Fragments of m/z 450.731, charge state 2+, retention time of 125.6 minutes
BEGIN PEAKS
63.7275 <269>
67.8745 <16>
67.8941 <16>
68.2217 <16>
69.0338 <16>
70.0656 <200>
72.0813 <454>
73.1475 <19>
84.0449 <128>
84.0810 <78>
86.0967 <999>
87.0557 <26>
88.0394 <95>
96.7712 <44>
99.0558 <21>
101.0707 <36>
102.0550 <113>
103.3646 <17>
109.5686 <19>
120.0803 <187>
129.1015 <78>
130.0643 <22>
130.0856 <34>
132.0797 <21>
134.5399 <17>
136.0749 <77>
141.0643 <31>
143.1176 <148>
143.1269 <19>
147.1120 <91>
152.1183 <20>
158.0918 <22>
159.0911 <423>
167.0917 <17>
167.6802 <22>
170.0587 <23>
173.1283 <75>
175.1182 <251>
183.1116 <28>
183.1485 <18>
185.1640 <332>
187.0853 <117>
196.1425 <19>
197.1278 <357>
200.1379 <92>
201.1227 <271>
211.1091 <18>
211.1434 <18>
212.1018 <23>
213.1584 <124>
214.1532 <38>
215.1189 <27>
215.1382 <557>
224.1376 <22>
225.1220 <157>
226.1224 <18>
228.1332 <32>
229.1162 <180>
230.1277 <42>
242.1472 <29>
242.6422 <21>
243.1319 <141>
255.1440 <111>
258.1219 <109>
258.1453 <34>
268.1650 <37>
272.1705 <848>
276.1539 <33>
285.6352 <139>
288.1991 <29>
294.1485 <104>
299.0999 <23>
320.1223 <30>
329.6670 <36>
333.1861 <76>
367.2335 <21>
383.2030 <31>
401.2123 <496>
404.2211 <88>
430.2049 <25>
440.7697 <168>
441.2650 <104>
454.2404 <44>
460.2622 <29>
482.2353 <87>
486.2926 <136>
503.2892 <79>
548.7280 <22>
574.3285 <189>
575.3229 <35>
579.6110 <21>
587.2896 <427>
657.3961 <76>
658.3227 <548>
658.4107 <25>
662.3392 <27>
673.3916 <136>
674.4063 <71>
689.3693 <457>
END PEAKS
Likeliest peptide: ELAWQ(deam)PR [firm, 99%]
Monoisotopic mass: 899.4501 Da | Intensity explained: 51% | Cleavages seen: 5 of 6 | Measured neutral mass: 899.447 Da | Residues the ladder does not order: E1-L2
Interpreted peaks:
immonium P	70.0656
immonium E-H2O	84.0449
immonium L/I	86.0967
a1	102.0550
y1-NH3	158.0918
immonium W	159.0911
y1	175.1182
a2	215.1382
b2-H2O	225.1220
AW-CO internal	230.1277
b2	243.1319
y2-NH3	255.1440
AW internal	258.1219
y2	272.1705
y4-NH3++	285.6352
y4++	294.1485
y5++	329.6670
y3-H2O	383.2030
y3	401.2123
b4-H2O	482.2353
y4	587.2896
y5	658.3227

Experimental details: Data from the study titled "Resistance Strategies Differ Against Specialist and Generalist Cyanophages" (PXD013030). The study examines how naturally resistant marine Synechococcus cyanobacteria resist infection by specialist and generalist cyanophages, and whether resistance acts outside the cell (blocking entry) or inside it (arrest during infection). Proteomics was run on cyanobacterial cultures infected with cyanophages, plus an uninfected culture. Conditions of this sample: organism: Synechococcus; treatment: cyanophage infection. Proteins were digested with trypsin. Instrument and fragmentation method: Q Exactive, HCD.